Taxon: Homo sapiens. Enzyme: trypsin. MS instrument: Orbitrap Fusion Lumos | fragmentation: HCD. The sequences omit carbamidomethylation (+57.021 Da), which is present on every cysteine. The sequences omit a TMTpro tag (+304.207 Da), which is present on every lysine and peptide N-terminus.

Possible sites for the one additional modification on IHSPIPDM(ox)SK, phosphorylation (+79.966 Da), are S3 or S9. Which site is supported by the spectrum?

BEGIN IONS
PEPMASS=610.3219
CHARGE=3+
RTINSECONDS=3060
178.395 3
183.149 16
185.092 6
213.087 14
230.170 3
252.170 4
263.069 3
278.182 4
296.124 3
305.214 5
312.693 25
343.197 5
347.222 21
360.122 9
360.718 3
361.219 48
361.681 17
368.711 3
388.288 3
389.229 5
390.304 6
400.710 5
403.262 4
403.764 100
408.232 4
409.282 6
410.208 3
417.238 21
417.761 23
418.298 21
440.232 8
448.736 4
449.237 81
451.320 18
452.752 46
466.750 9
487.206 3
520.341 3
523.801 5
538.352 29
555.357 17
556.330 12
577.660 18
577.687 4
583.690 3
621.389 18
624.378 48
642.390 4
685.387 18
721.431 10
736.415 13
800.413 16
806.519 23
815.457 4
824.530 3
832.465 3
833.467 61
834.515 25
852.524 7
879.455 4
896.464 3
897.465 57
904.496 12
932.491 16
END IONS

The site is S3, and the peptide is written IHS(ph)PIPDM(ox)SK. The site that agrees with y5 2+ at 449.237, y2 at 538.352 and y5 at 897.465 is S3 and not S9.

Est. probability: 0.99
Interpreted peaks:
* 449.237 = y5 2+
* 833.467 = y5-CH4SO
* 897.465 = y5
* 361.219 = b4-H3PO4 2+
* 624.378 = b3-H3PO4
* 538.352 = y2
* 312.693 = b3-H3PO4 2+
* 834.515 = b5-H3PO4
* 417.761 = b5-H3PO4 2+
* 417.238 = y5-CH4SO 2+
* 418.298 = b1
* 577.660 = p-H3PO4 3+
* 685.387 = y3
* 451.320 = y1
* 621.389 = y3-CH4SO
* 361.681 = b3 2+
* 555.357 = b2
* 800.413 = y4
* 932.491 = b5
* 213.087 = int(PD)
* 736.415 = y4-CH4SO
* 904.496 = a5
* 721.431 = b4-H3PO4
* 466.750 = b5 2+
* 360.122 = int(PDM(ox))
* 440.232 = y5-H2O 2+
* 390.304 = a1
* 185.092 = int(PD-CO)
* 523.801 = b7-H3PO4 2+
* 305.214 = whole tag
* 343.197 = y3 2+
* 400.710 = y4 2+
* 278.182 = b2 2+
* 879.455 = y5-H2O
* 520.341 = y2-H2O
* 410.208 = b4 2+
* 368.711 = y4-CH4SO 2+
* 263.069 = int(DM(ox))